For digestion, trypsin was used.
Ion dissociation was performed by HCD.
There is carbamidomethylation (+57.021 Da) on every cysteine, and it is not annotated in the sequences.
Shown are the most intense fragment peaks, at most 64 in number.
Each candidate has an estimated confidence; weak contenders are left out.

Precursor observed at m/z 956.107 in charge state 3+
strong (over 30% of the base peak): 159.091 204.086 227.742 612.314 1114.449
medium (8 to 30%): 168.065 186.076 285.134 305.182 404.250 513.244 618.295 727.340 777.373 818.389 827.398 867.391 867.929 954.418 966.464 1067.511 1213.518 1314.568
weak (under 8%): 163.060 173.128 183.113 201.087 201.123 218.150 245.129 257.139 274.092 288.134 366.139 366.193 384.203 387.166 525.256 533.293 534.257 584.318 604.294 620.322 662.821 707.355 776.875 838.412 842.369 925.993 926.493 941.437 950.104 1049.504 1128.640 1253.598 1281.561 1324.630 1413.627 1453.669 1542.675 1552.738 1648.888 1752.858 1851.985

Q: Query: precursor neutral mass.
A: Multiplying (m/z − 1.00728) by 3 gives a neutral mass of 2865.299 Da.

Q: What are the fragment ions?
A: y10 = 1114.45, immonium W = 159.09, b5 = 612.31, y3 = 305.18, y12 = 1314.57, y9 = 954.42, b10 = 1067.51, b16-H2O++ = 867.93, y11 = 1213.52, b2 = 285.13, b13++ = 727.34, b9 = 966.46, b4 = 513.24, b15-H2O++ = 818.39, b15++ = 827.40, b11-H2O++ = 618.30, y4 = 404.25, y8 = 867.39, b14++ iso1 = 777.37, b10-H2O = 1049.50, b3 = 384.20, b13 = 1453.67, y2-NH3 = 201.12, b12 = 1324.63, b12++ = 662.82, b14++ = 776.88, a2 = 257.14, y2 = 218.15, y13 = 1413.63, y7 = 707.36, y14 = 1542.68, b11 = 1253.60, a5 = 584.32, b14 = 1552.74, internal-AE = 201.09, precursor-H2O+++ = 950.10, y5 = 533.29, b3-H2O = 366.19, b7 = 838.41, y6 = 620.32, b10-H2O++ = 525.26, internal-WAE = 387.17, b23++ = 1281.56, b10++ = 534.26, b16 = 1752.86, internal-TW = 288.13

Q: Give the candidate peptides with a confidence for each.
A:
1. HFVEVPEGATWAEVTVCSCSSEVSAK - 99%

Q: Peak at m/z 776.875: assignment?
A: You are looking at b14++ at m/z 776.875, which corresponds to the first 14 residues (HFVEVPEGATWAEV), charge 2+.

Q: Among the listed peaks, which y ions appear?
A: y2, y3, y4, y5, y6, y7, y8, y9, y10, y11, y12, y13 and y14.